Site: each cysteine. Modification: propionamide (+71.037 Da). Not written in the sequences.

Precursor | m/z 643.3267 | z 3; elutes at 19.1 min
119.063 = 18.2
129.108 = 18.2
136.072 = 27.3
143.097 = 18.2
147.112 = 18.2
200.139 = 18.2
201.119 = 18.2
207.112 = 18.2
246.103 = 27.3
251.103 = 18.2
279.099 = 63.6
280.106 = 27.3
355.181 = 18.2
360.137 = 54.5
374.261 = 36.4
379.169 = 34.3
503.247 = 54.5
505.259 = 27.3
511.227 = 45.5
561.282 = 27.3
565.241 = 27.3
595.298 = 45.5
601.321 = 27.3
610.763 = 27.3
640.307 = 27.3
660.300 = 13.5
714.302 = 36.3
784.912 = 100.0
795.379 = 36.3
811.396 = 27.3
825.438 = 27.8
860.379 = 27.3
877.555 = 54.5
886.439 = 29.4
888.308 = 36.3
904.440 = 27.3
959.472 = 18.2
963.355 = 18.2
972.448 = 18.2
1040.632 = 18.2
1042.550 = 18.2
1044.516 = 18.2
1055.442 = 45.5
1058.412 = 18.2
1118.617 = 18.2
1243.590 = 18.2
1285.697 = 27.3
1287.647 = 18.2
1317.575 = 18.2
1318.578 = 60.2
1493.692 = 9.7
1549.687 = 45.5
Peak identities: 147.112 [y1 +K], 877.555 [y8], 1040.632 [y9 +Y], 1285.697 [y12 +ASS], 784.912 [y15²⁺ +PGE], 360.137 [b3 +CAN], 714.302 [b7]
Rank 1: CANPGEASSYYAVAVVKK (probable, 90%)
Elemental formula: C85H134N22O27S
Calculated monoisotopic mass: 1926.9509 Da
Precursor error: +3.8 ppm
Share of listed intensity explained: 20%
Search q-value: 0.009
Taxon: Dicentrarchus labrax
Measured neutral mass: 1926.958 Da

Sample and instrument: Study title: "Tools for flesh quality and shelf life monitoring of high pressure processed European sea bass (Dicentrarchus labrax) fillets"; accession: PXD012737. The sample originates from Dicentrarchus labrax. Protease: trypsin. Measured on TripleTOF 5600.